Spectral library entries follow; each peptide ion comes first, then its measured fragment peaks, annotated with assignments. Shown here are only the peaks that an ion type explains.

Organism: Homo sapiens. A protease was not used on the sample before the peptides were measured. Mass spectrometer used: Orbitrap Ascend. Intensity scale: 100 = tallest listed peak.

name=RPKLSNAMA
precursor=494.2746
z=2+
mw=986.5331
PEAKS
(221.096, 11) y2+
(254.162, 9) b2+
(273.120, 3) internal-SNA
(375.226, 4) b7-H2O++
(382.257, 3) b3+
(696.418, 10) b6+
(739.458, 32) a7+
(750.427, 28) b7-NH3+
(767.453, 54) b7+
(870.498, 10) a8+
(898.490, 28) b8+
(987.539, 100) p+
Confidence: 0.98

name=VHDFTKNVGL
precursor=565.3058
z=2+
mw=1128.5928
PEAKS
(110.071, 31) imm(H)
(120.081, 11) imm(F)
(132.102, 8) y1+
(209.140, 14) a2+
(237.135, 60) b2+
(352.161, 14) b3+
(421.710, 9) b7++
(471.242, 10) b8++
(499.232, 9) b4+
(778.452, 22) y7+
(824.402, 21) b7-H2O+
(842.416, 8) b7+
(876.450, 7) y8-NH3+
(893.476, 65) y8+
(981.485, 18) b9-NH3+
(1030.532, 100) y9+
Confidence: 0.99